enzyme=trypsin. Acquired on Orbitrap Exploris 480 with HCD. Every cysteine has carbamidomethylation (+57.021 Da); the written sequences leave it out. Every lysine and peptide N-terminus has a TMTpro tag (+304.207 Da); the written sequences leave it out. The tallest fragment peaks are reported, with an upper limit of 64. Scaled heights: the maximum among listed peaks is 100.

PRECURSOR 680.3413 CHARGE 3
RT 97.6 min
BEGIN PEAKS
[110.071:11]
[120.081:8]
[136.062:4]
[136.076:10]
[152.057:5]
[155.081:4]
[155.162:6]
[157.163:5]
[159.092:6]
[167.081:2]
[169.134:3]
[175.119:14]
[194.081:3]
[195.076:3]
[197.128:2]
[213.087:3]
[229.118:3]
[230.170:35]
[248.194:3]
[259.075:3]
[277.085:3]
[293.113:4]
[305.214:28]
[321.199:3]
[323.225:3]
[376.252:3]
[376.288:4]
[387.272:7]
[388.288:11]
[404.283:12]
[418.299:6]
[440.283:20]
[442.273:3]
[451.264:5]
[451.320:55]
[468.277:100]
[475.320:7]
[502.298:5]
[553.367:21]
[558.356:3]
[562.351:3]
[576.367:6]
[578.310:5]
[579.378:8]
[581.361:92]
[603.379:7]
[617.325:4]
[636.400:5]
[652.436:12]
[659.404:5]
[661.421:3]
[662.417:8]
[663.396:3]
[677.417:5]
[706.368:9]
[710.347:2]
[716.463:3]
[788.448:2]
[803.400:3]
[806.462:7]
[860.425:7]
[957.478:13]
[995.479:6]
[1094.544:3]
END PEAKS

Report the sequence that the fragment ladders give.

The precursor ion at m/z 680.3413 carries charge 3+, so its neutral mass is 2038.002 Da.

Take water plus a proton (19.018) as the start and read the y series from the C-terminus:
y1 175.119: +156.101 = R
y3 387.272: +212.153 = a gap that fits L/I + V (order open)
y4 502.298: +115.026 = D
y5 617.325: +115.027 = D
y6 803.400: +186.075 = W
y7 860.425: +57.025 = G
y8 957.478: +97.053 = P
Remainder from the last y ion to MH+: 1081.53 = an unresolved gap

b ladder as read from the N-terminus, with a proton (1.007) as the base:
b1 404.283: +403.276 = V with the terminal +304.21
b2 475.320: +71.037 = A
b3 576.367: +101.047 = T
b4 677.417: +101.050 = T
b5 806.462: +129.045 = E

Between the cleavages of b 806.462 and y 957.478, by the precursor mass: 276.08 = a gap that fits E + M(+15.99) (order open)

What the steps support is VATTE{276.08}PGWDD{212.153}R; they leave the rest open.

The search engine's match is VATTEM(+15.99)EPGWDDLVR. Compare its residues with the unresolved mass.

M(+15.99)E weighs 276.078, for the gap of 276.08.
LV weighs 212.152, for the gap of 212.153.
The whole peptide comes to 2038.000 Da, against 2038.002 measured.

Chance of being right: 0.99
Fragment ions: 159.092 [immonium W], 175.119 [y1], 305.214 [tag ion], 376.288 [a1], 387.272 [y3], 404.283 [b1], 475.320 [b2], 502.298 [y4], 558.356 [b3-H2O], 576.367 [b3], 617.325 [y5], 659.404 [b4-H2O], 677.417 [b4], 788.448 [b5-H2O], 803.400 [y6], 806.462 [b5], 860.425 [y7], 957.478 [y8]